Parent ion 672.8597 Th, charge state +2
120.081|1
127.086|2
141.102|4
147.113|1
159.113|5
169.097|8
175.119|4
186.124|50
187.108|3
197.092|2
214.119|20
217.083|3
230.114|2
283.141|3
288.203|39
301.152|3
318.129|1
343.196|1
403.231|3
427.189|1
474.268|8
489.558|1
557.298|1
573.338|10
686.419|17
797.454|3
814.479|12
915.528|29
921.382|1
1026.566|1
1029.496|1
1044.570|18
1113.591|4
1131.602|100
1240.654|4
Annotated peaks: 175.119 = y1; 288.203 = y2; 403.231 = y3; 474.268 = y4; 573.338 = y5; 686.419 = y6; 814.479 = y7; 915.528 = y8; 1044.570 = y9; 1131.602 = y10; 214.119 = b2; 301.152 = b3; 797.454 = y7-NH3; 1026.566 = y9-H2O; 1113.591 = y10-H2O; 557.298 = y10-H2O++; 197.092 = b2-NH3; 283.141 = b3-H2O; 186.124 = a2; 159.113 = internal VS-CO; 169.097 = internal VS-H2O; 187.108 = internal VS; 217.083 = internal SE; 230.114 = internal TQ; 318.129 = internal SET; 343.196 = internal TQL
Candidate peptides:
#1 NVSETQLVADIR (confidence 99%)
Theoretical neutral mass: 1343.7045 Da | Mass error: +0.3 ppm | Share of listed intensity explained: 96% | Observed mass: 1343.705 Da | Residues whose order the peaks leave open: N1-V2

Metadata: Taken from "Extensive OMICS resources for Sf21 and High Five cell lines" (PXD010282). The study covers Spodoptera frugiperda and Trichoplusia ni. Recorded for this sample: strain: High Five; material: cells; extract: tryptic peptides, high pH reversed-phase prefractionated; method: MaxQuant Andromeda peak list, HCD FTMS. The protease here was trypsin. Fragment peaks have been charge-reduced to 1+ wherever their charge could be determined.